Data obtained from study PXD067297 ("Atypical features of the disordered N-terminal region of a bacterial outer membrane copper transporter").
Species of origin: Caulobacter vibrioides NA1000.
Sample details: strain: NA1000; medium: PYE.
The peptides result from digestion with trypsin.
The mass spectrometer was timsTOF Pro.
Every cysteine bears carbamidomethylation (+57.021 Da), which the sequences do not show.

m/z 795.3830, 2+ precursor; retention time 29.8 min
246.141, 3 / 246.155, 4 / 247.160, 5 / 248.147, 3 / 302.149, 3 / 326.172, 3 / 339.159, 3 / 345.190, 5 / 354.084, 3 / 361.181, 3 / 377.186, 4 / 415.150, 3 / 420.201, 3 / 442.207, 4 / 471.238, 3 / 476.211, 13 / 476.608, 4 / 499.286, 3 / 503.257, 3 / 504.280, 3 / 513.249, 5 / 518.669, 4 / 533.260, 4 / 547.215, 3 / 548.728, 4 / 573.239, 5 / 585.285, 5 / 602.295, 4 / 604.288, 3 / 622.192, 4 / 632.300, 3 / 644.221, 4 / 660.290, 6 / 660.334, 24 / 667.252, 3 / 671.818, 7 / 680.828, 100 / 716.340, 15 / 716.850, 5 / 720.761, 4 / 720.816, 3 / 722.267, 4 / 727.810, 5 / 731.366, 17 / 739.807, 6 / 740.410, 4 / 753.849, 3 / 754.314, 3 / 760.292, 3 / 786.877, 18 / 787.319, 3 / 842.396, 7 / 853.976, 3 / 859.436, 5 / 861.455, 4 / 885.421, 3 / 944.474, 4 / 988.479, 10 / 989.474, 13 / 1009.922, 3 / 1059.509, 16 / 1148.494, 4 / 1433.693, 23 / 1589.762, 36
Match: ASAPGFAEQAAIDDAR, 99%
Mods: none
Formula: C67H104N20O25
Precursor mass error: +2.1 ppm
Bond coverage: 11 of 15
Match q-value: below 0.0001
Residues the ladder does not order: A1-S2, G5-F6, A11-I12, A15-R16
Fragment assignments:
| m/z | ion |
|---|---|
| 246.155 | y(2) |
| 302.149 | int(PGF) |
| 361.181 | y(3) |
| 476.211 | y(4) |
| 513.249 | b(6)-H2O |
| 602.295 | b(7) |
| 632.300 | y(12)^2 |
| 660.334 | y(6) |
| 671.818 | y(13)-H2O^2 |
| 680.828 | y(13)^2 |
| 716.340 | y(14)^2 |
| 731.366 | y(7) |
| 786.877 | p-NH3^2 |
| 842.396 | y(8)-NH3 |
| 859.436 | y(8) |
| 988.479 | y(9) |
| 1059.509 | y(10) |
| 1589.762 | p |